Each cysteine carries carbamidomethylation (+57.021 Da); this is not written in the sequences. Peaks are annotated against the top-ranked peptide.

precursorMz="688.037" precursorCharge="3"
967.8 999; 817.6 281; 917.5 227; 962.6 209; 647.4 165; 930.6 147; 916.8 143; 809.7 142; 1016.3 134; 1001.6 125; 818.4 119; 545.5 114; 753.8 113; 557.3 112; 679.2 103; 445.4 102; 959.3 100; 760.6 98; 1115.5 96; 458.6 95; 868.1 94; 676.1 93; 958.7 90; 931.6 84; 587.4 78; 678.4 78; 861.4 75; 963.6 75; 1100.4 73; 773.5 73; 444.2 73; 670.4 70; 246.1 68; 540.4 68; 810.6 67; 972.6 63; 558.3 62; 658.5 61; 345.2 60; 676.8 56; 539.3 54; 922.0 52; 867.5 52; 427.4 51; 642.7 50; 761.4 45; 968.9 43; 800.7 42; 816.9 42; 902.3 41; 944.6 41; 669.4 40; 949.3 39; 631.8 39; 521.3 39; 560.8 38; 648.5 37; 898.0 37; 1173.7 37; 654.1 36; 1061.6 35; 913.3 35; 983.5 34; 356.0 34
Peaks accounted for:
- 445.4: y4
- 647.4: y6 +SD
- 760.6: y7 +L
- 962.6: y9 +TT
- 1061.6: y10 +V
- 753.8: y14++
- 867.5: y16++ +DI
- 916.8: y17++ +V
- 967.8: y18++ +T
- 557.3: b5
- 1001.6: b9
- 809.7: b15++
- 958.7: b18++ or y18-H2O++
- 648.5: y6 M+1
- 761.4: y7 M+1
- 963.6: y9 M+1
Top hit: KTVDIAEDEVTTLSDKGIK, 0.99
Modifications: none | Calculated mass: 2061.0841 Da | Bonds covered: 9 of 18 | Source protein: Copper amine oxidase-like N-terminal domain-containing protein (CLNEO_01590, A0A136WHZ4) | Protein's organism: Anaerotignum neopropionicum | Stretches of unproven order: D4-I5, A6-E9, S14-D15, K16-K19

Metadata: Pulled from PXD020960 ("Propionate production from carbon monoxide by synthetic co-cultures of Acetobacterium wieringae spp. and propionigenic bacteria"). Species in the dataset: Acetobacterium wieringae and Anaerotignum neopropionicum DSM 3847. Conditions of this sample: strain: Acetobacterium wieringae strain JM + Anaerotignum neopropionicum DSM 3847; material: cell pellet; treatment: carbon monoxide with 20 mM acetate; medium: basal medium with 1 mM formate, 0.1 g/L yeast extract, 20 mM acetate, CO/N2/CO2 (50:30:20) headspace; time: day 4; extract: SDS lysate, in-gel trypsin digest; fraction: gel slice 1. Proteolytic enzyme: trypsin. Mass spectrometer: LTQ Orbitrap. Fragmentation method: CID. Fragment masses are of low resolution, good to about 0.5 m/z.